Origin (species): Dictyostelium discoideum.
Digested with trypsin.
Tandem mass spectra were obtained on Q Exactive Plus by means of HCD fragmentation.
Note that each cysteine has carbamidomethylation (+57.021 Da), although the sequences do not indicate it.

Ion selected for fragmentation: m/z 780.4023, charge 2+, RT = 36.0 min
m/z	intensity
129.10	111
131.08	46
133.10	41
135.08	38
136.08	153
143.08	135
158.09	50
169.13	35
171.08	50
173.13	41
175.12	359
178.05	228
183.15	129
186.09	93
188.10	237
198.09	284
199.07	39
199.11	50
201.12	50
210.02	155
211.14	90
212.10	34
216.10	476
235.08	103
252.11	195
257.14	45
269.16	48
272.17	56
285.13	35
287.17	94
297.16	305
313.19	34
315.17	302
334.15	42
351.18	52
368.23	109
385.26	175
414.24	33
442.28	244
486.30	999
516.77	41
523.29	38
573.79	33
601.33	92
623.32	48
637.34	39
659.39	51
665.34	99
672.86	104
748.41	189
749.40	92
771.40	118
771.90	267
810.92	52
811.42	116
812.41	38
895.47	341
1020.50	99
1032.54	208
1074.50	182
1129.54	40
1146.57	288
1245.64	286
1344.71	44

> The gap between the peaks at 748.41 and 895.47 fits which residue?
Measured gap 147.06 versus residue mass 147.07: a match to phenylalanine (F).

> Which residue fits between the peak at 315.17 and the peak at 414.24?
That is a gap of 99.07, so it matches valine (V) (residue mass 99.07).

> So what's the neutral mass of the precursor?
Neutral mass = 2 × (m/z − 1.00728) = 1558.790 Da.

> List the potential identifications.
1) NTVVNHFFDTPIR (very high)

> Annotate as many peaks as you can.
486.30	y4
216.10	b2
175.12	y1
895.47	y7
297.16	b3-H2O
315.17	b3
1146.57	y9
1245.64	y10
198.09	b2-H2O
771.90	precursor-NH3++
188.10	a2
1032.54	y8
252.11	int(NH)
748.41	y6
1074.50	b9
385.26	y3
183.15	int(PI-CO)
771.40	precursor-H2O++
368.23	y3-NH3
672.86	y11++
665.34	b6
287.17	a3
601.33	y5
211.14	int(PI)
351.18	int(VNH)
158.09	y1-NH3
199.11	int(TP)
201.12	int(TV)
623.32	y10++
257.14	int(HF-CO)
1344.71	y11
173.13	int(TV-CO)
516.77	y8++
1129.54	y9-NH3
199.07	b2-NH3
637.34	a6
812.41	b7
285.13	int(HF)
313.19	int(VVN)
573.79	y9++
414.24	b4

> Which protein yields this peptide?
Discoidin-1 subunit A (dscA-1, P02886), residues 116 to 128; the same sequence is also encoded elsewhere (other genes: 2).

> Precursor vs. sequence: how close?
Using the theoretical m/z of 780.4019, one obtains an error of +0.5 ppm.